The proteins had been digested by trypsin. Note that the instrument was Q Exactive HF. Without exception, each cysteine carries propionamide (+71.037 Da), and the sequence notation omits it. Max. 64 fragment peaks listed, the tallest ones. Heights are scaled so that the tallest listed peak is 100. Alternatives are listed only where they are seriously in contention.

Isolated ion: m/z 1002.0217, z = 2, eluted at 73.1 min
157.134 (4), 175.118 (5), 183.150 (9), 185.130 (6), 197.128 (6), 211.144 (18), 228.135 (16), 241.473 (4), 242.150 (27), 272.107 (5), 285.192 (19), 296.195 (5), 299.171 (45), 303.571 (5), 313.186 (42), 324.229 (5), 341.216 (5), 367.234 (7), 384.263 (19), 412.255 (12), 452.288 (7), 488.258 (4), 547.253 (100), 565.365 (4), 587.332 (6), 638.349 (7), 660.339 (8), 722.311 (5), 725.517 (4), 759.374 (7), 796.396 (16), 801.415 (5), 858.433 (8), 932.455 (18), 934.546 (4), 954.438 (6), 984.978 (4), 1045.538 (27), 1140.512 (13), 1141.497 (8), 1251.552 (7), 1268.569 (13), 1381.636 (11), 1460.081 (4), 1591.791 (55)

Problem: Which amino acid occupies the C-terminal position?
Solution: Residue: lysine (K).

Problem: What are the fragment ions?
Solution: 547.253 [y4+], 660.339 [y5+ +I], 954.438 [y7+ +YM], 1140.512 [y9+ +GE], 1268.569 [y10+ +Q], 1381.636 [y11+ +I], 1591.791 [y13+ +PL], 796.396 [y13++], 185.130 [b2+ +AI], 242.150 [b3+ +G], 313.186 [b4+ +A], 412.255 [b5+ +V], 1251.552 [y10-NH3+], 157.134 [a2+], 285.192 [a4+], 384.263 [a5+], 183.150 [PL-CO internal], 197.128 [VP internal], 211.144 [PL internal], 228.135 [GAV internal], 272.107 [PC internal], 299.171 [IQG internal], 324.229 [PLI internal], 341.216 [IGAV internal], 452.288 [PLIQ internal], 638.349 [PLIQGE internal]

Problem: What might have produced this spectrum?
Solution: AIGAVPLIQGEYMIPCEK
P(correct): 99%
Other contenders: none close

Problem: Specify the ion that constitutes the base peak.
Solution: m/z 547.253 is y4+: the last 4 residues (PCEK), charge 1+.

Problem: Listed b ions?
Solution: b2, b3, b4 and b5.

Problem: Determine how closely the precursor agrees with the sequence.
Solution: The mass error is +1.0 ppm, as the calculated m/z is 1002.0207.

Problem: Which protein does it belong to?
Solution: Cathepsin D (CTSD, P80209), residues 292 to 309; number of other genes with the same peptide: 2.